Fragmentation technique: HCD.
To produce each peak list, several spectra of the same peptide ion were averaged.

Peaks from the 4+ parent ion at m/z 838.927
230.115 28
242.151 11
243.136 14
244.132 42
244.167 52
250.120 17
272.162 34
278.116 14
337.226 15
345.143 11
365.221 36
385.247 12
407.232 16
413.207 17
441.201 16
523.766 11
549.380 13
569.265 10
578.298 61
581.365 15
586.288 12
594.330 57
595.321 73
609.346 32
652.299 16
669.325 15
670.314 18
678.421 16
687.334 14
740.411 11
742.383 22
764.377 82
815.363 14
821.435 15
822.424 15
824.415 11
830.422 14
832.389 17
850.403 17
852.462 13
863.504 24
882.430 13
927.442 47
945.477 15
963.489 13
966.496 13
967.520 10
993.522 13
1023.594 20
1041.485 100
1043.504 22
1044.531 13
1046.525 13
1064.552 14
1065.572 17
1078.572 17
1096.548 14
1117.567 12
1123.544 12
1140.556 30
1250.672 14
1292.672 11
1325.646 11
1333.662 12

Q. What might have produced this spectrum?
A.
  QTDLQTYLTANTPKPLLEGQVNYWGNYPK 99%

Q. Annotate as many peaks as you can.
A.
230.115: b2
242.151: int(LQ)
243.136: int(LE)
244.167: y2
250.120: int(NY-CO)
278.116: int(NY)
345.143: b3
407.232: y3
441.201: b4-NH3
549.380: int(PKPLL)
569.265: b5-NH3
578.298: y5
586.288: b5
669.325: b6-H2O
670.314: b6-NH3
678.421: int(PKPLLE)
687.334: b6
764.377: y6
832.389: b7-H2O
850.403: b7
927.442: y7
945.477: b8-H2O
963.489: b8
993.522: y17-NH3^2
1041.485: y8
1046.525: b9-H2O
1117.567: b10-H2O
1140.556: y9
1325.646: y11